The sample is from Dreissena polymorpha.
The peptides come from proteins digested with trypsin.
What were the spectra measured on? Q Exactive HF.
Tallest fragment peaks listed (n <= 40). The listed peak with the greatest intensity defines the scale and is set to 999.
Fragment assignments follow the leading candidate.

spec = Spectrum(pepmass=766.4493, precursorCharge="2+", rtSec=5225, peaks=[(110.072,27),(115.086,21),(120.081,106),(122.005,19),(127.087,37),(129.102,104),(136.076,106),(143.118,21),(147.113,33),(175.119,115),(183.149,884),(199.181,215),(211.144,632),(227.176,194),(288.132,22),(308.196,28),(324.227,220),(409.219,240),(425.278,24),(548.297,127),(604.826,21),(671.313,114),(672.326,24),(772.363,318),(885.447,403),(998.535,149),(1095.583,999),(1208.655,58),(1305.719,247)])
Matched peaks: 175.119 is y1 | 409.219 is y3 | 671.313 is y5 | 772.363 is y6 | 885.447 is y7 | 998.535 is y8 | 1095.583 is y9 | 548.297 is y9++ | 1305.719 is y11 | 227.176 is b2 | 324.227 is b3 | 199.181 is a2 | 183.149 is internal-LP-CO | 211.144 is internal-LP | 308.196 is internal-PLP | 425.278 is internal-PLIT | 120.081 is F immonium | 136.076 is Y immonium
What it could be:
1) LLPLPLITFDAYR (confidence 0.99)
Modified residues: none
Explained intensity: 93%
Cleavages seen: 9 of 12
Protein match: Beta-chimaerin (DPMN_001823, A0A9D4MK32)
Location: 375-387